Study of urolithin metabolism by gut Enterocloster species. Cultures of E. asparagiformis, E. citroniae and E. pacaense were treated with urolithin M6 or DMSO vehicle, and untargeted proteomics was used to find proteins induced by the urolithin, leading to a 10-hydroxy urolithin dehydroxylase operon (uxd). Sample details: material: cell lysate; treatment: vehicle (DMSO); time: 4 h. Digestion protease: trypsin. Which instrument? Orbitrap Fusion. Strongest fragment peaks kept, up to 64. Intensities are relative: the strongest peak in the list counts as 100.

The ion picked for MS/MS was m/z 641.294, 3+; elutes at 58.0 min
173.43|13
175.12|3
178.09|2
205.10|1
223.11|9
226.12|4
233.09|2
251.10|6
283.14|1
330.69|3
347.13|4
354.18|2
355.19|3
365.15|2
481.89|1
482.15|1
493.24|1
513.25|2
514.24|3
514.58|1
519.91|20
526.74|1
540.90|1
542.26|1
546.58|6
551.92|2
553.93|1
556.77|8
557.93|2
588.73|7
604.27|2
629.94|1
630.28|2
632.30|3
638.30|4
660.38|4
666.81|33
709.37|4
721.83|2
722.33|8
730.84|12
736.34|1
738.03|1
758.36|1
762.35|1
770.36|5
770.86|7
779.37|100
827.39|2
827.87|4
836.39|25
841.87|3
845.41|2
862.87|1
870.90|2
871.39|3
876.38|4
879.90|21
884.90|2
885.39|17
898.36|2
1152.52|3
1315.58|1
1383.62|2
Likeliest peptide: YSNPQGYSYSDETVRR
Estimated confidence: 99%
Modified residues: none
Monoisotopic mass: 1920.8602 Da
Share of listed intensity explained: 75%
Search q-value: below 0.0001
Measured neutral mass: 1920.860 Da
Peak annotations:
y1	175.12
y5	660.38
y5(2+)	330.69
y8(2+)	513.25
y9(2+)	556.77
y10(2+)	638.30
y11(2+)	666.81
y12(2+)	730.84
y13(2+)	779.37
y13(3+)	519.91
y14(2+)	836.39
y14(3+)	557.93
y15(2+)	879.90
b2	251.10
b3	365.15
y7-NH3	845.41
y11-NH3	1315.58
y12-H2O(2+)	721.83
y12-NH3(2+)	722.33
y13-H2O(2+)	770.36
y13-NH3(2+)	770.86
y14-H2O(2+)	827.39
y14-NH3(2+)	827.87
y15-H2O(2+)	870.90
y15-NH3(2+)	871.39
b2-H2O	233.09
b3-H2O	347.13
a2	223.11
internal PQ	226.12
internal PQG	283.14